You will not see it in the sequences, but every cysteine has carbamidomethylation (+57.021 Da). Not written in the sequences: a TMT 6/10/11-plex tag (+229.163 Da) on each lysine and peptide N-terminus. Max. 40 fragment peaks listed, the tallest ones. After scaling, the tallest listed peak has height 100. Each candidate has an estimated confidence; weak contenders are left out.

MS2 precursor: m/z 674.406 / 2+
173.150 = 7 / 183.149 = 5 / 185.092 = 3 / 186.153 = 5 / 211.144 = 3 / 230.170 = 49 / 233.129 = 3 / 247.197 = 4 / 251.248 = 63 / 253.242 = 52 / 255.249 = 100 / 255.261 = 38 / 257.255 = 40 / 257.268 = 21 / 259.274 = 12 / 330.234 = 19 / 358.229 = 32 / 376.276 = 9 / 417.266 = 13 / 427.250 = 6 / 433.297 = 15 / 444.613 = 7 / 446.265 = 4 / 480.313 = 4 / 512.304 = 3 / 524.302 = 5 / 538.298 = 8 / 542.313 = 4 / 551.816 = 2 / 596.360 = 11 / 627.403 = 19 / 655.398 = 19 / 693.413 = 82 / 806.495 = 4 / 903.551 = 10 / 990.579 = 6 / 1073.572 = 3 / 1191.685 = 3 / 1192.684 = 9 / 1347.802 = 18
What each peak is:
| m/z | ion |
|---|---|
| 376.276 | y1+ |
| 433.297 | y2+ |
| 596.360 | y3+ |
| 693.413 | y4+ |
| 806.495 | y5+ |
| 903.551 | y6+ |
| 990.579 | y7+ |
| 358.229 | b1+ |
| 542.313 | b3+ |
| 655.398 | b4+ |
| 427.250 | b2-H2O+ |
| 524.302 | b3-H2O+ |
| 330.234 | a1+ |
| 417.266 | a2+ |
| 627.403 | a4+ |
| 1347.802 | parent+ |
| 230.170 | whole tag |
Putative IDs:
#1 QSPIPYGK - 0.99
Chemical formula: C57[13C]8H104N12[15N]2O16 | Calculated mass: 1346.7964 Da | Intensity explained: 45% | Cleavages seen: 7 of 7 | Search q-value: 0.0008 | Organism: Cyprinodon variegatus | Order taken from the database: none

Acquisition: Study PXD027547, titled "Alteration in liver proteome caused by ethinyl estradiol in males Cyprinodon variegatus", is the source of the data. Source species: Cyprinodon variegatus. Conditions of this sample: run type: fraction series; material: liver; sex: male; TMT mix: 5 ethinyl estradiol 100 ng/L pools and 5 solvent control (DMSO) pools; time: 7 days exposure. The protein sample was treated with trypsin for digestion. Instrument used: LTQ Orbitrap Elite.